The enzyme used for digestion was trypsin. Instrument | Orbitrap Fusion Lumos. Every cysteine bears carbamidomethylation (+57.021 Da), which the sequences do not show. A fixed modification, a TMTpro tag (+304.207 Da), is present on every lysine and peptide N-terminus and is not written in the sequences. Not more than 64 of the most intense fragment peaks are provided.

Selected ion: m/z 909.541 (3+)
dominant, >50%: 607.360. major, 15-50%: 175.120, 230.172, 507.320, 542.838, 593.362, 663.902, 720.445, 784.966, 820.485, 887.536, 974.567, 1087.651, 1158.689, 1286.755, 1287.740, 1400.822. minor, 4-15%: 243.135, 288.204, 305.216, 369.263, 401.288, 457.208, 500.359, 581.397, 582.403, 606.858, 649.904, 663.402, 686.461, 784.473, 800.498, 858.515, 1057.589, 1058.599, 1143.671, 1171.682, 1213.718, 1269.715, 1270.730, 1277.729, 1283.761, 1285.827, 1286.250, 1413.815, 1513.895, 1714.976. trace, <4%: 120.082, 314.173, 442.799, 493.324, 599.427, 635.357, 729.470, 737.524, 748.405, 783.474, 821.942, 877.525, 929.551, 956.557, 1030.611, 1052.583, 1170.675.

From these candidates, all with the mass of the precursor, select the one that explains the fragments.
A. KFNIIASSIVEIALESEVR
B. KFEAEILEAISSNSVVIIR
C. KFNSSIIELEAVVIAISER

Choose B, KFEAEILEAISSNSVVIIR. Matched b and y ions: 4 for A, 25 for B and 4 for C.

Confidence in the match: 0.99
Annotated peaks:
  175.120 y1
  288.204 y2
  401.288 y3
  500.359 y4
  599.427 y5
  686.461 y6
  800.498 y7
  887.536 y8
  974.567 y9
  1087.651 y10
  1158.689 y11
  1287.740 y12
  1400.822 y13
  1513.895 y14
  737.524 b1
  369.263 b1^2
  442.799 b2^2
  507.320 b3^2
  542.838 b4^2
  1213.718 b5
  607.360 b5^2
  663.902 b6^2
  720.445 b7^2
  784.966 b8^2
  820.485 b9^2
  582.403 y5-NH3
  783.474 y7-NH3
  956.557 y9-H2O
  1269.715 y12-H2O
  243.135 internal-EI
  314.173 internal-AEI
  120.082 imm(F)
  305.216 cleaved tag